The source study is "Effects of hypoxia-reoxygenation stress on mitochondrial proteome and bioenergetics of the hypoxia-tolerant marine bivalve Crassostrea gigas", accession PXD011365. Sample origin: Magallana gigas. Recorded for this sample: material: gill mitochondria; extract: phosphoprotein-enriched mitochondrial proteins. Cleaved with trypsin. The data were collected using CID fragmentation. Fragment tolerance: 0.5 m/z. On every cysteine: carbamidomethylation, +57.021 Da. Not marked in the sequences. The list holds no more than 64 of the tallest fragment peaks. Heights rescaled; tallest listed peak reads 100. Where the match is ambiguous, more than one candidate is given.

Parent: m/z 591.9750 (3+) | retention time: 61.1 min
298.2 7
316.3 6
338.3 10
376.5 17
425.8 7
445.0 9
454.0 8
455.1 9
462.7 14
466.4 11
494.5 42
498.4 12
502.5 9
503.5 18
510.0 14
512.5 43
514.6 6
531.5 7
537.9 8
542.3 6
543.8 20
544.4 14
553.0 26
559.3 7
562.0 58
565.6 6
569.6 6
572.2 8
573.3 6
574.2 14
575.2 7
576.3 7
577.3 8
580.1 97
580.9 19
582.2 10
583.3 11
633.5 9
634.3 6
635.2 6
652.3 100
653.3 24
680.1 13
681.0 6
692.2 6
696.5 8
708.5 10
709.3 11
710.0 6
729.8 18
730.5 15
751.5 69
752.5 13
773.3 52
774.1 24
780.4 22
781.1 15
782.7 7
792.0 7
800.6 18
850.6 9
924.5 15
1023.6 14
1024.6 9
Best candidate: ITTPPSAGQAVVGEQYR
P(correct): 99%
Also possible: none in contention
Modified residues: none; Precursor mass error: -1.4 ppm; Bond coverage: 7 of 16; Measured neutral mass: 1772.903 Da; Order not fixed by the main ion series: I1-T2, P4-A10, G13-Q15
Peak labels: b3 316.3 | y2 338.3 | y7^2 425.8 | b10^2 462.7 | b11-18^2 503.5 | b11^2 512.5 | b12^2 562.0 | y5-17 635.2 | y5 652.3 | y5 iso1 653.3 | b15-18^2 710.0 | y14^2 729.8 | y6 751.5 | y6 iso1 752.5 | y15^2 780.4 | b16^2 800.6 | b10 924.5 | b11 1023.6 | b11 iso1 1024.6